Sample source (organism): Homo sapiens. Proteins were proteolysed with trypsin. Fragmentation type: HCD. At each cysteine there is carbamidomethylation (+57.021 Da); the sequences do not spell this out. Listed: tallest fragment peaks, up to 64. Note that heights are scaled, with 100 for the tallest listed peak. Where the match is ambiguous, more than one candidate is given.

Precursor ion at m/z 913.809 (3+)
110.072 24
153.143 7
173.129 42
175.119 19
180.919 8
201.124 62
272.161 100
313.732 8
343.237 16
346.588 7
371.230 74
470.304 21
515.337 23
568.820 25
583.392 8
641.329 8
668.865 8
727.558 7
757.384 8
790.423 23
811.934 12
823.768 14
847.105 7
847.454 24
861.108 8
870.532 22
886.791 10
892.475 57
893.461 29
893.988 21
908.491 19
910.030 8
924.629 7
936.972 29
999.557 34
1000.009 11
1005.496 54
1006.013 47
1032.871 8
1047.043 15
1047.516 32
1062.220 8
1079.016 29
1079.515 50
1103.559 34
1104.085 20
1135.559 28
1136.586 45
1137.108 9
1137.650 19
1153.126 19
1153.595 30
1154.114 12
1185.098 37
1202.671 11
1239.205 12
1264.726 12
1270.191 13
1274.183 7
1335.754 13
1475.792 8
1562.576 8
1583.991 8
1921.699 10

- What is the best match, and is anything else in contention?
  SLAVVLM(ox)HSYTWAQHEQQVGVLAR
Estimated probability: 0.99

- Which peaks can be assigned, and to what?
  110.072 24 immonium H
153.143 7 none
173.129 42 a2
175.119 19 y1
180.919 8 none
201.124 62 b2
272.161 100 b3
313.732 8 none
343.237 16 a4
346.588 7 none
371.230 74 b4
470.304 21 b5
515.337 23 y5
568.820 25 y10++
583.392 8 b6
641.329 8 none
668.865 8 none
727.558 7 none
757.384 8 none
790.423 23 none
811.934 12 y14++
823.768 14 none
847.105 7 y22+++
847.454 24 none
861.108 8 none
870.532 22 y8
886.791 10 none
892.475 57 precursor-CH4SO+++
893.461 29 y15++
893.988 21 none
908.491 19 none
910.030 8 none
924.629 7 none
936.972 29 y16++
999.557 34 y9
1000.009 11 none
1005.496 54 y17++
1006.013 47 none
1032.871 8 none
1047.043 15 none
1047.516 32 none
1062.220 8 none
1079.016 29 y18++
1079.515 50 y18++ 13C
1103.559 34 y19-CH4SO++
1104.085 20 none
1135.559 28 y19++
1136.586 45 none
1137.108 9 none
1137.650 19 none
1153.126 19 none
1153.595 30 none
1154.114 12 none
1185.098 37 y20++
1202.671 11 none
1239.205 12 none
1264.726 12 none
1270.191 13 none
1274.183 7 none
1335.754 13 none
1475.792 8 none
1562.576 8 none
1583.991 8 none
1921.699 10 none